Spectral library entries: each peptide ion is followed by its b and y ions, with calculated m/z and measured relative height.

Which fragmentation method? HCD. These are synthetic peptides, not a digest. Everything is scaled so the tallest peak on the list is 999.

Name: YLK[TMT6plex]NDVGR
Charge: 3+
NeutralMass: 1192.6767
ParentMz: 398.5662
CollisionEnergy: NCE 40
mz: [175.119, 232.140, 277.155, 331.209, 446.236, 459.272, 515.814, 560.279]
intensity: [999, 290, 20, 909, 120, 170, 40, 170]
ann: ["y1", "y2", "b2", "y3", "y4", "y6^2+", "y7^2+", "y5"]

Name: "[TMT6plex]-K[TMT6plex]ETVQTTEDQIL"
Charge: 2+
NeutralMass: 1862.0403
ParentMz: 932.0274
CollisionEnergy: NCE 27
mz: [245.186, 573.350, 587.428, 623.874, 688.395, 716.471, 745.909, 809.938, 817.518, 866.480, 916.587, 1044.645, 1145.693, 1246.741, 1375.783, 1490.810]
intensity: [20, 40, 20, 50, 100, 20, 509, 999, 20, 589, 60, 40, 20, 10, 20, 20]
ann: ["y2", "b6^2+", "b1", "b7^2+", "b8^2+", "b2", "b9^2+", "b10^2+", "b3", "b11^2+", "b4", "b5", "b6", "b7", "b8", "b9"]

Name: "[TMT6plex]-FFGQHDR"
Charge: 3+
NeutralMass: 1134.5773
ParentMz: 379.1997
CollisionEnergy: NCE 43
mz: [175.119, 214.106, 290.146, 377.239, 427.205, 524.307, 555.263, 581.328, 612.285]
intensity: [819, 160, 450, 999, 150, 150, 10, 60, 30]
ann: ["y1", "y3^2+", "y2", "b1", "y3", "b2", "y4", "b3", "y5"]

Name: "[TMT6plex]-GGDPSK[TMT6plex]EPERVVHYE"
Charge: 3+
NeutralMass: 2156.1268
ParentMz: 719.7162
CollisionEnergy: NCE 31
mz: [311.124, 448.183, 459.240, 565.316, 678.364, 849.954, 855.483, 924.012, 1028.516]
intensity: [57, 57, 999, 171, 57, 970, 57, 57, 57]
ann: ["y2", "y3", "b3", "b7^2+", "b9^2+", "y12^2+", "b12^2+", "b13^2+", "y8"]

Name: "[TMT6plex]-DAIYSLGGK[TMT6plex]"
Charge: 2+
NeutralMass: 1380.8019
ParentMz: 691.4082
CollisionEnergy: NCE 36
mz: [345.197, 376.276, 416.234, 433.297, 490.319, 529.318, 603.403, 690.435, 692.382, 779.414, 853.498, 892.498, 949.519, 966.582, 1006.541, 1037.619]
intensity: [649, 170, 979, 220, 789, 999, 360, 769, 539, 480, 939, 210, 140, 240, 70, 370]
ann: ["b1", "y1", "b2", "y2", "y3", "b3", "y4", "y5", "b4", "b5", "y6", "b6", "b7", "y7", "b8", "y8"]

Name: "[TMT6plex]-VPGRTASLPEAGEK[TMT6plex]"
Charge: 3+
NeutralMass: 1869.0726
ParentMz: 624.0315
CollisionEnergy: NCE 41
mz: [320.211, 329.239, 370.734, 376.276, 430.240, 449.769, 483.313, 505.318, 506.311, 554.837, 562.340, 619.359, 633.377, 654.877, 683.388, 694.391, 722.901, 747.909, 762.419, 771.428, 859.472, 898.531, 972.556, 1011.615, 1059.588, 1130.625, 1231.673, 1237.710]
intensity: [150, 999, 40, 500, 180, 220, 80, 100, 130, 40, 350, 190, 480, 40, 70, 10, 10, 40, 180, 470, 500, 50, 30, 50, 20, 20, 10, 20]
ann: ["b4^2+", "b1", "b5^2+", "y1", "y6^2+", "b7^2+", "b3", "y2", "b8^2+", "b9^2+", "y3", "b10^2+", "y4", "b11^2+", "b12^2+", "y11^2+", "y12^2+", "b13^2+", "y5", "y13^2+", "y6", "b7", "y7", "b8", "y8", "y9", "y10", "b10"]

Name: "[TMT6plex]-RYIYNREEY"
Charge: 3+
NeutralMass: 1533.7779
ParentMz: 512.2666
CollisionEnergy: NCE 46
mz: [182.081, 193.639, 275.171, 331.713, 386.271, 413.245, 470.266, 549.335, 662.419, 710.310, 825.482, 873.374, 939.525, 986.458, 1149.521]
intensity: [589, 849, 250, 220, 220, 250, 669, 250, 150, 999, 150, 559, 330, 380, 150]
ann: ["y1", "b1^2+", "b2^2+", "b3^2+", "b1", "b4^2+", "b5^2+", "b2", "b3", "y5", "b4", "y6", "b5", "y7", "y8"]